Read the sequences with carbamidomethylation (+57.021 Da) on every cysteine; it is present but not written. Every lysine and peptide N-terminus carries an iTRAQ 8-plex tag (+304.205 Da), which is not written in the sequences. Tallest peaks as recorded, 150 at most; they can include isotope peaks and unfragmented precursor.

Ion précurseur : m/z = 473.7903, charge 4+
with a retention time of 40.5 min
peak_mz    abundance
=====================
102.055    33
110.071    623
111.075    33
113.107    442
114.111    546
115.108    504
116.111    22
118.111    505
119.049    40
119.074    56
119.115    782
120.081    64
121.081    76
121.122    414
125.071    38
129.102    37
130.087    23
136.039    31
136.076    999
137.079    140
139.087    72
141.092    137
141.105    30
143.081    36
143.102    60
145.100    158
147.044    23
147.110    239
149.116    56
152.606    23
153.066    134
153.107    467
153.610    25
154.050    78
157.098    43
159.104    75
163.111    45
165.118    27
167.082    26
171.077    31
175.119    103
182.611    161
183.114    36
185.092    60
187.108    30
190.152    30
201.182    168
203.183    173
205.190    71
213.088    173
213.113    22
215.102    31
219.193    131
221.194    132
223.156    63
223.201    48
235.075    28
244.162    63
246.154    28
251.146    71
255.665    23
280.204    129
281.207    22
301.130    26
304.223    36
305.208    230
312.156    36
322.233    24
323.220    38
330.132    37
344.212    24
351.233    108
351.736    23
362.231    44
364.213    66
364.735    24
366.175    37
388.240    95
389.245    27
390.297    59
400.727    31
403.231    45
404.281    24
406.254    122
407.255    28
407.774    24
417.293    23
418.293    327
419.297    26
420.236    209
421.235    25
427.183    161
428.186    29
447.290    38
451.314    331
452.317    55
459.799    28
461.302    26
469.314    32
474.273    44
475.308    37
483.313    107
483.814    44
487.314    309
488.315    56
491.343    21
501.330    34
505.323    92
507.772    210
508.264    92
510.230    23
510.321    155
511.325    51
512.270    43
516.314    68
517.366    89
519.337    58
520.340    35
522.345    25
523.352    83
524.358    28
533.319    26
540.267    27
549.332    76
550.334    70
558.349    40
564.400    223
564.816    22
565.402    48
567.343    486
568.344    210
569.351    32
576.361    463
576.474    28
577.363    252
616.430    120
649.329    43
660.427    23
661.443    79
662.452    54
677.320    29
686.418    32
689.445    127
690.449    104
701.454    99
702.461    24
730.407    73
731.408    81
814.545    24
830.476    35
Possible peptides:
1) ISKCTELK at M+1 (confidence 0.75)
Peak annotations:
  102.055 immonium E
  113.107 reporter ion
  114.111 reporter ion
  115.108 reporter ion
  116.111 reporter ion
  118.111 reporter ion
  119.115 reporter ion
  121.122 reporter ion
  305.208 cleaved tag
  390.297 a1
  418.293 b1
  419.297 b1 13C
  451.314 y1
  452.317 y1 13C
  469.314 b3^2
  487.314 b2-18
  488.315 b2-18 13C
  505.323 b2
  549.332 b4^2
  564.400 y2
  565.402 y2 13C

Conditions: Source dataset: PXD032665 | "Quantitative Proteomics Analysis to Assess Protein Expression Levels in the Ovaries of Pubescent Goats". Source organism: Capra hircus. The digesting enzyme was trypsin. These spectra were measured on Q Exactive HF.